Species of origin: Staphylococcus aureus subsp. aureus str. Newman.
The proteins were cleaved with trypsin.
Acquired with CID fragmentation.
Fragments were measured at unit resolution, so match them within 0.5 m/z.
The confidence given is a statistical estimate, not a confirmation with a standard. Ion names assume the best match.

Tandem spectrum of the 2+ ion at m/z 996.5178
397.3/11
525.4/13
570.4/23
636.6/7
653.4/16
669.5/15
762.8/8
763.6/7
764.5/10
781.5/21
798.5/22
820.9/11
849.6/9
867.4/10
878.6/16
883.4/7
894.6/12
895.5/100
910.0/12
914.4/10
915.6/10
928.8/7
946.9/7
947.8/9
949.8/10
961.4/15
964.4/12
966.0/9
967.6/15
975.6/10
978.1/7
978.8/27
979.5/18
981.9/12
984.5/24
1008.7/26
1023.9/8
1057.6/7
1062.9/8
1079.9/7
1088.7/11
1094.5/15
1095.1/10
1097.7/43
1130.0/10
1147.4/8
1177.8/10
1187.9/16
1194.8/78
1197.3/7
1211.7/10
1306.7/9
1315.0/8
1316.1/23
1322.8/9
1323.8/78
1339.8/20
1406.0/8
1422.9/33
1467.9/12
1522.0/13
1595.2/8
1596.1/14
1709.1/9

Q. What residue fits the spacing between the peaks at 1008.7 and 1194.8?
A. The separation is 186.1, consistent with tryptophan (W) at residue mass 186.1.

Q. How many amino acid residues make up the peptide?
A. Length: 16 residues.

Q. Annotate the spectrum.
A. y3 (397.3), y4 (525.4), y5 (653.4), y7 (895.5), y8 (1008.7), y9 (1194.8), y10 (1323.8), y11 (1422.9), y12 (1522.0), y14 2+ (883.4), b5 (570.4), b6 (669.5), b7 (798.5), b8 (984.5), b9 (1097.7), b10 (1211.7), b11 (1339.8), b12 (1467.9), b14 (1709.1), y5-NH3 (636.6), y6-NH3 (764.5), y7-NH3 (878.6), y10-NH3 (1306.7), y11-NH3 (1406.0), b8-NH3 (967.6), b11-NH3 (1322.8), b7-NH3 or y6 (781.5)

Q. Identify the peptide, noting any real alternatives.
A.
  NIDQVVEWLNQQQIEK(+8) (firm)

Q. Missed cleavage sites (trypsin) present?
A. None.

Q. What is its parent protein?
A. Type II pantothenate kinase (coaW, Q99SC8), residues 31 to 46.

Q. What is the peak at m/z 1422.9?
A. m/z 1422.9 is labelled y11, which refers to the last 11 residues (VEWLNQQQIEK), charge 1+.

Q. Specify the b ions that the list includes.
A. b5, b6, b7, b8, b9, b10, b11, b12 and b14.